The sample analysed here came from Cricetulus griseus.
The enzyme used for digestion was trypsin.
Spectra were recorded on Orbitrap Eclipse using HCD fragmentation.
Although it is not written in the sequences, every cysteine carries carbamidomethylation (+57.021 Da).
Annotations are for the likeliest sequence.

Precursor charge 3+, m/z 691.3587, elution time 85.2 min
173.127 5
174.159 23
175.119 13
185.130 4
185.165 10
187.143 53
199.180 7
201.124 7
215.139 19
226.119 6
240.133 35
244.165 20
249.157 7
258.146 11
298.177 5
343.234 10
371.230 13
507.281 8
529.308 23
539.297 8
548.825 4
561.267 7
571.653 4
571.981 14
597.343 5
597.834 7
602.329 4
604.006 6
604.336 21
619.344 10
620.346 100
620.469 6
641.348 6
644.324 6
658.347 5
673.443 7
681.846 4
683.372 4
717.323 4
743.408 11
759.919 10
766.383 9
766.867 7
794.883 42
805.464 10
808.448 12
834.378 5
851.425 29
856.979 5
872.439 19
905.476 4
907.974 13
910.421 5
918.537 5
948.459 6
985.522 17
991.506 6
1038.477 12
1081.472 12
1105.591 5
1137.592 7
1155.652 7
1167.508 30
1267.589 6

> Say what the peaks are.
y14++ at 794.883, b3-H2O+ at 240.133, y15++ at 851.425, y4+ at 529.308, y7+ at 872.439, y8+ at 985.522, y1+ at 175.119, y16++ at 907.974, b4+ at 371.230, y6+ at 743.408, b3+ at 258.146, a4+ at 343.234, y13++ at 766.383, y10+ at 1155.652, y5+ at 644.324, y11++ at 658.347

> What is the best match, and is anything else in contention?
GTVLIGSECGLIEVDPEKR
Estimated confidence: confident, 99%

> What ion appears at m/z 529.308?
m/z 529.308 corresponds to y4+, i.e. the last 4 residues (PEKR), charge 1+.

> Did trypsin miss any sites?
The chain stayed uncut after K18, which makes 1.

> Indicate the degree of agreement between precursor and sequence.
Calculated m/z 691.3613 implies an error of -3.7 ppm.

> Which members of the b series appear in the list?
b3 and b4.